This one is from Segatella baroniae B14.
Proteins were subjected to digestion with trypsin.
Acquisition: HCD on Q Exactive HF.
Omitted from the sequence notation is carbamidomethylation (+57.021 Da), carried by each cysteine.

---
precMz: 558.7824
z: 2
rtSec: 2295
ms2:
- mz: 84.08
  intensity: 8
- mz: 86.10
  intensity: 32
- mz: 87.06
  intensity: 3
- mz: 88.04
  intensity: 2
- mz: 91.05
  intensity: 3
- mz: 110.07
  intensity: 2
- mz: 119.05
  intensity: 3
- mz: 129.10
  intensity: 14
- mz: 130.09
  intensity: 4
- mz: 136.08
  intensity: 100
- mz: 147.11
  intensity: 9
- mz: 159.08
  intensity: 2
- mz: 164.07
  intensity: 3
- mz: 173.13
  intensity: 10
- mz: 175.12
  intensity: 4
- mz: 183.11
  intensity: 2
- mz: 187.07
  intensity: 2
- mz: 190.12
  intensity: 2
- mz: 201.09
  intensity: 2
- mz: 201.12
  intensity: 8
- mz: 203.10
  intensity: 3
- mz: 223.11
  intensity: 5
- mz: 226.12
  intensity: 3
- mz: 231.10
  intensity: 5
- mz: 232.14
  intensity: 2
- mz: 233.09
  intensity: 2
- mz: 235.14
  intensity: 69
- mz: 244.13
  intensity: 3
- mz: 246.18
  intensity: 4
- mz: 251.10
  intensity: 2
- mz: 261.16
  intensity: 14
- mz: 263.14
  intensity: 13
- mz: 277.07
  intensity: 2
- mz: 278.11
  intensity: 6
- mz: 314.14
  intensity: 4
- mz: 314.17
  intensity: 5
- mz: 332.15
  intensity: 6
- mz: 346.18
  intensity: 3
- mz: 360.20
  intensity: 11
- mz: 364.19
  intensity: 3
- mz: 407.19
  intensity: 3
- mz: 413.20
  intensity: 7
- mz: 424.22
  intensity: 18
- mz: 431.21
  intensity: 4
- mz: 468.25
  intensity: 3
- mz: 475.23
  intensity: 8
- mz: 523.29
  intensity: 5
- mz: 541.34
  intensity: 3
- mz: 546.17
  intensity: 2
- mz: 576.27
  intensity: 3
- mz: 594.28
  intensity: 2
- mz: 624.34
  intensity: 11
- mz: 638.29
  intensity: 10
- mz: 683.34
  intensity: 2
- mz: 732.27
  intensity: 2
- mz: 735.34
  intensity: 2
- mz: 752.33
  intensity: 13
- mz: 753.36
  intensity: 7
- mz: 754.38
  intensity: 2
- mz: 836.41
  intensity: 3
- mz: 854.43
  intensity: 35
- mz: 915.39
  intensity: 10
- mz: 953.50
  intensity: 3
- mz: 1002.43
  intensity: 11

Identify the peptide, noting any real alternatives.
YVTETVYNK (confidence 99%)

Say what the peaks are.
ion	m/z
K-NH3 immonium	84.08
N immonium	87.06
y1-H2O	129.10
y1-NH3	130.09
Y immonium	136.08
y1	147.11
int(TE-CO)	203.10
int(TE)	231.10
a2	235.14
y2-NH3	244.13
y2	261.16
b2	263.14
int(YN)	278.11
int(TET-H2O)	314.14
int(TET)	332.15
b3-H2O	346.18
b3	364.19
y3-NH3	407.19
y3	424.22
int(VTET)	431.21
y8-H2O^2	468.25
y4	523.29
b5-H2O	576.27
b5	594.28
y5	624.34
y7-H2O	836.41
y7	854.43
y8	953.50
Looks chimeric with: ISYNYDQGR, charge 2, m/z 558.26; its peaks: y1 175.12, b2 201.12, y2 232.14, y3 360.20, y4 475.23, y5 638.29, y6 752.33, y7 915.39, y8 1002.43